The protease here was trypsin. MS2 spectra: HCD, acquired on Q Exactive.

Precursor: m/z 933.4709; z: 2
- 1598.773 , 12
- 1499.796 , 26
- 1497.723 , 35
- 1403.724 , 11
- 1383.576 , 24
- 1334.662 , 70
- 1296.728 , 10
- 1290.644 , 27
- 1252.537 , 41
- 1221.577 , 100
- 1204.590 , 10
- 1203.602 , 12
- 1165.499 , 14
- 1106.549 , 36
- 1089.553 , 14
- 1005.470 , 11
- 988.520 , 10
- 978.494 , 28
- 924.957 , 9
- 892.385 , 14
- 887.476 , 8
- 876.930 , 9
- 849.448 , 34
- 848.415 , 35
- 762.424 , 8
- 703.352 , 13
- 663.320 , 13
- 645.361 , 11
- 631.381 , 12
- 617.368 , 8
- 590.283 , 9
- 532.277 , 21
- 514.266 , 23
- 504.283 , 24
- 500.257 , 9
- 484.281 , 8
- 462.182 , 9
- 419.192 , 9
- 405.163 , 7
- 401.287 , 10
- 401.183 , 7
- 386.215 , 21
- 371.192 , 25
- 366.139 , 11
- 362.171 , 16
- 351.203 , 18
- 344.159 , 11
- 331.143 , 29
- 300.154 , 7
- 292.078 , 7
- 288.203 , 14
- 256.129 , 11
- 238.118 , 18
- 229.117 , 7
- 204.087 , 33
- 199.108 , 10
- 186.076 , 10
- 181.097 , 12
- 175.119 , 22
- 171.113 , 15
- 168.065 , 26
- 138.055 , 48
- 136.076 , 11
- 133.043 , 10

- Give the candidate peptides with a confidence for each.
  LGPTYIDQESMTEILR, probability 99%

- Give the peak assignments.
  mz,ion
1221.577,y10
1334.662,y11
1106.549,y9
1497.723,y12
848.415,y14++
849.448,y7
978.494,y8
504.283,a5
514.266,b5-H2O
175.119,y1
532.277,b5
351.203,b4-H2O
238.118,int(GPT-H2O)
362.171,int(PTY)
171.113,b2
288.203,y2
181.097,int(PT-H2O)
1598.773,y13
631.381,y5
256.129,int(GPT)
645.361,b6
344.159,int(PTY-H2O)
136.076,immonium Y
199.108,int(PT)
401.287,y3
419.192,int(GPTY)
924.957,prec-NH3++
590.283,int(PTYID)
876.930,y15++
762.424,y6
617.368,a6
229.117,int(ID)

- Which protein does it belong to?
  Uncharacterized protein (PSYICH_LOCUS3710, A0A9P0CPN2), residues 759 to 774.

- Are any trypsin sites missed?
  None were missed.

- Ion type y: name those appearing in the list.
  y1, y2, y3, y5, y6, y7, y8, y9, y10, y11, y12, y13, y14 and y15.